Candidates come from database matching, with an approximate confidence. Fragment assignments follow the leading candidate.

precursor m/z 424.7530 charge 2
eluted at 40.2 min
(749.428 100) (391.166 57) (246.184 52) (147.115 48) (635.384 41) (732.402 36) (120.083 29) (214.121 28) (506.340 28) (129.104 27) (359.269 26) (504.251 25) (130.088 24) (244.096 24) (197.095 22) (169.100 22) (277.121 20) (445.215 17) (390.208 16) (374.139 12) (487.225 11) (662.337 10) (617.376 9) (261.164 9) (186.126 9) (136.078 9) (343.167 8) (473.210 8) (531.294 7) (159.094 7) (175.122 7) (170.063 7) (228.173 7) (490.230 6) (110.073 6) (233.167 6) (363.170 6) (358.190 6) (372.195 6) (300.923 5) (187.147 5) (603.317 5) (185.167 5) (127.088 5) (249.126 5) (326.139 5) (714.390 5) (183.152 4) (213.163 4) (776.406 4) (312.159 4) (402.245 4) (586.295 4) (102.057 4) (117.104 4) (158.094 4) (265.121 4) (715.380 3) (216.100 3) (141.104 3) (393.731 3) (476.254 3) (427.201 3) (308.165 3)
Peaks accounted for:
147.115 y1 +K
246.184 y2 +V
359.269 y3 +I
506.340 y4 +F
635.384 y5 +E
749.428 y6 +N
214.121 b2 +VN
343.167 b3 +E
603.317 b5 +FI
129.104 y1-18
130.088 y1-17
228.173 y2-18
617.376 y5-18
732.402 y6-17
197.095 b2-17
326.139 b3-17
473.210 b4-17
586.295 b5-17
186.126 a2
185.167 internal IV-28
213.163 internal IV
216.100 internal NE-28
233.167 internal FI-28
244.096 internal NE
249.126 internal EF-28
261.164 internal FI
277.121 internal EF
372.195 internal EFI-18
390.208 internal EFI
391.166 internal NEF
504.251 internal NEFI
102.057 Imm-E
120.083 Imm-F
Candidate: VNEFIVK, 0.99
Modified residues: none
Intensity explained: 78%
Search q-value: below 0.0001
Protein: DNA polymerase III polC-type (KII88_07480, A0AB35G0L3)
Position in protein: 263-269
Stretches of unproven order: none

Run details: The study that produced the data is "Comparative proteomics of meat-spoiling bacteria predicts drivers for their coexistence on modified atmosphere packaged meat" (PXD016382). Sample conditions: material: bacterial cells; medium: meat simulation medium; time: exponential growth phase. Protease: trypsin. MS instrument: Q Exactive HF-X | fragmentation: HCD.